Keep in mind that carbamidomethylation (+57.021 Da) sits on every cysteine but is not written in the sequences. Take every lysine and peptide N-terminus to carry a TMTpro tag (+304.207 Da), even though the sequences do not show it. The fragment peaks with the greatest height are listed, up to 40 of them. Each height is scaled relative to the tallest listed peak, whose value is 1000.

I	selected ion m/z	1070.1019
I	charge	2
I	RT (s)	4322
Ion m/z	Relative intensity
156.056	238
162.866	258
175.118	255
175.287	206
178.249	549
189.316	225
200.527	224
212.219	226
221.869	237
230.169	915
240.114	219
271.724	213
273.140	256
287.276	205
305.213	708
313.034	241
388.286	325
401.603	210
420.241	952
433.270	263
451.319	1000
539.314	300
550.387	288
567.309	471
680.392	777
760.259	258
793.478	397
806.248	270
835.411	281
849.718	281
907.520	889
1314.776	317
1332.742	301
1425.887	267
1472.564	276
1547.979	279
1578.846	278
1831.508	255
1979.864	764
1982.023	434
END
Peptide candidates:
1. DFLLNYPFSTSVK, near certain
Mods: only the fixed ones | Molecular formula: C89[13C]14H157N17[15N]4O27 | Backbone bonds with an ion: 7 of 12 | Source protein: Serine protease 23 (PRSS23, O95084) | Residues: 143-155 | Species: Homo sapiens | Residues whose order the peaks leave open: Y6-S11
Matched peaks: 305.213: whole tag; 420.241: b1; 451.319: y1; 539.314: a2; 550.387: y2; 567.309: b2; 680.392: b3; 793.478: b4; 907.520: b5

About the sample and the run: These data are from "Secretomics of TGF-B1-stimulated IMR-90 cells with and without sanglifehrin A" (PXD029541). The sample analysed here came from Homo sapiens. The study asks whether the natural product sanglifehrin A, which targets the collagen chaperone cyclophilin B, reduces collagen secretion by activated myofibroblasts. The secreted proteins of TGF-beta1-stimulated IMR-90 lung fibroblasts, with and without sanglifehrin A, were profiled by TMT-labelled quantitative proteomics. Each run holds a fraction of one multiplexed pool. Experimental condition: strain: IMR-90; material: lung fibroblast culture supernatant (secretome); method: TMT multiplexed, Orbitrap Fusion Lumos; extract: tryptic peptides. Enzymatic digestion was performed using trypsin.